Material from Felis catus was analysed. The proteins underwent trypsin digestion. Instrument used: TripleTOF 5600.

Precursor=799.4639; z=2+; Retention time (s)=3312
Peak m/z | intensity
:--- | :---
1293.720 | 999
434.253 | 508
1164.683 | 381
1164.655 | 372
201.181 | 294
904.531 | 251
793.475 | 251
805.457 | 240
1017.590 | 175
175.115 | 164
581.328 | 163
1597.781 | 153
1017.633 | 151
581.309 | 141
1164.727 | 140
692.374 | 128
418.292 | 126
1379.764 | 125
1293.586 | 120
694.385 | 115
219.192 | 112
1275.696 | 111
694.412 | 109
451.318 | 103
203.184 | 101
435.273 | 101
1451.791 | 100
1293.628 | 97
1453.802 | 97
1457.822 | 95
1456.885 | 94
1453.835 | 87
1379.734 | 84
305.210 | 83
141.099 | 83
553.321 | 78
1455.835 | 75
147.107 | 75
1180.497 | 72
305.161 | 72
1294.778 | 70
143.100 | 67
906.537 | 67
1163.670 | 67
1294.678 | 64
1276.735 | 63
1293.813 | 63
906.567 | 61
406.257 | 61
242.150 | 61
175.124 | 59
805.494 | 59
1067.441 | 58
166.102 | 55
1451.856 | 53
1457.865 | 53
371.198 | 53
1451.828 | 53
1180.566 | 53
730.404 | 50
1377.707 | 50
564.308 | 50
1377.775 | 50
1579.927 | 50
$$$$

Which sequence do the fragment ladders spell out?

The precursor ion at m/z 799.4639 carries charge 2+, so its neutral mass is 1596.913 Da.

Here is the y series, read from the C-terminus and starting from water plus a proton (19.018):
y(n) 435.273: +416.255 = residues left unassigned
y(n) 564.308: +129.035 = E
y(n) 692.374: +128.066 = Q
y(n) 805.457: +113.083 = L/I
y(n) 904.531: +99.074 = V
y(n) 1164.683: +260.152 = a gap that fits F + L/I (order open)
End of the y ladder to MH+: 433.24 = E with the terminal +304.21

b ladder, starting at 1.007 for a proton, read from the N-terminus:
b1 434.253: +433.246 = E with the terminal +304.21
b2 581.328: +147.075 = F
b3 694.412: +113.084 = L/I
b4 793.475: +99.063 = V
b5 906.567: +113.092 = L/I
b7 1163.670: +257.103 = a gap that fits A + W, or C(+57.02) + P, or E + Q (order open)
b8 1276.735: +113.065 = L/I
The last b ion falls 303.17 short of MH+ minus water, which corresponds to a gap that fits F + R (order open)

That gives (+304.21)-EFLVLQEL<303.17>; these steps do not settle the rest. Leu and Ile weigh the same, so both are written L.

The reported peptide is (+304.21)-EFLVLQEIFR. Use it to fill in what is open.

303.17 = FR (calculated 303.170)
Total: 1596.918 Da calculated, 1596.913 Da from the precursor.

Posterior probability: 99%
Identified fragments: [(305.161, "y2-NH3"), (406.257, "a1"), (434.253, "b1"), (435.273, "y3"), (553.321, "a2"), (564.308, "y4"), (581.328, "b2"), (692.374, "y5"), (694.412, "b3"), (793.475, "b4"), (805.457, "y6"), (904.531, "y7"), (906.567, "b5"), (1017.590, "y8"), (1163.670, "b7"), (1164.683, "y9"), (1276.735, "b8")]